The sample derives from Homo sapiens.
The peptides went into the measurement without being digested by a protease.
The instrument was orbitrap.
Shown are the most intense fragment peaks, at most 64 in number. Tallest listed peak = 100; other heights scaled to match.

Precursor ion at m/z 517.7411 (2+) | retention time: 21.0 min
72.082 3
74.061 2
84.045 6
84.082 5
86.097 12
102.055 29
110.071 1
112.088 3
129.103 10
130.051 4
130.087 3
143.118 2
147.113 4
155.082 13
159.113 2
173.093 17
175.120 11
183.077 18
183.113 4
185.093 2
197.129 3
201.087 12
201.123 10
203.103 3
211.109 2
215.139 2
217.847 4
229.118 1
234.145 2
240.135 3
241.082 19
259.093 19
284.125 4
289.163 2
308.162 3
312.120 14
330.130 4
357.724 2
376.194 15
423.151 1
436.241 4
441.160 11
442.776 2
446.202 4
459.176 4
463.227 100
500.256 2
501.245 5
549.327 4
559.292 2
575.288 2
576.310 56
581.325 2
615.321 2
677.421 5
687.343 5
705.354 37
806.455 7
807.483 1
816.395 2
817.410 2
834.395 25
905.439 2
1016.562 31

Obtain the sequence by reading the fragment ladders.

The precursor has m/z 517.7411 and charge 2+, which gives a neutral mass of 1033.468 Da.

y ladder from the C-terminus, baseline water + proton = 19.018:
y1 175.120: +156.102 = R
y2 289.163: +114.043 = N
y3 376.194: +87.031 = S
y4 463.227: +87.033 = S
y5 576.310: +113.083 = L/I
y6 705.354: +129.044 = E
y7 834.395: +129.041 = E
y8 905.439: +71.044 = A
Last y ion to MH+: 129.04 = E

The b-ion series, read from the N-terminus, with a start of 1.007 (one proton):
b2 201.087: +200.080 = perhaps A + E, or C + P (order unknown)
b3 330.130: +129.043 = E
b4 459.176: +129.046 = E

Matched peptide: EAEEISSNR. Calculated mass: 1033.468 Da. The mass differences alone cannot distinguish L from I.

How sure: high, 99%
Fragment matches: immonium E-H2O (84.045) | immonium L/I (86.097) | a(1) (102.055) | immonium R-NH3 (112.088) | a(2) (173.093) | y(1) (175.120) | b(2)-H2O (183.077) | internal IS-H2O (183.113) | b(2) (201.087) | internal IS (201.123) | internal EE-H2O (241.082) | internal EE (259.093) | y(2) (289.163) | b(3)-H2O (312.120) | b(3) (330.130) | y(3) (376.194) | b(4)-H2O (441.160) | y(4)-NH3 (446.202) | b(4) (459.176) | y(4) (463.227) | y(5)-NH3 (559.292) | y(5) (576.310) | y(6)-H2O (687.343) | y(6) (705.354) | y(7)-H2O (816.395) | y(7) (834.395) | y(8) (905.439)